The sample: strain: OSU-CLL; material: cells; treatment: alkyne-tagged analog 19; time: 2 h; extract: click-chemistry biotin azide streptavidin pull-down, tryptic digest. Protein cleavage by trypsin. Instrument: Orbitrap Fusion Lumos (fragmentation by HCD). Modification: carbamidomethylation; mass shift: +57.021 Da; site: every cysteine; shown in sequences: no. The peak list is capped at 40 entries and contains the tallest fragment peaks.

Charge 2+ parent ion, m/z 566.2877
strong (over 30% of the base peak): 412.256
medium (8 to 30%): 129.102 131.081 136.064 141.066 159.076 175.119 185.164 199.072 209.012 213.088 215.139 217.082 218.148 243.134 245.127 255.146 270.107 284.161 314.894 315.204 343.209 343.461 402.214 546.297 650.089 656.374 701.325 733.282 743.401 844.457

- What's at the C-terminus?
  Lysine (K)

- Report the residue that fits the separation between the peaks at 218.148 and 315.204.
  The match is proline (P): gap 97.056, residue mass 97.053.

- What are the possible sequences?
  ASETSPFPPAK
Estimated confidence: 99%

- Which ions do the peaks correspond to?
  412.256 y4; 656.374 y6; 844.457 y8; 315.204 y3; 159.076 b2; 743.401 y7; 217.082 internal SE; 129.102 y1-H2O; 270.107 b3-H2O; 199.072 internal SE-H2O; 141.066 b2-H2O; 218.148 y2; 245.127 internal PF; 131.081 a2

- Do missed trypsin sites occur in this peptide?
  No, none.

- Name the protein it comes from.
  Protein CUSTOS (CUSTOS, Q96C57), residues 244 to 254.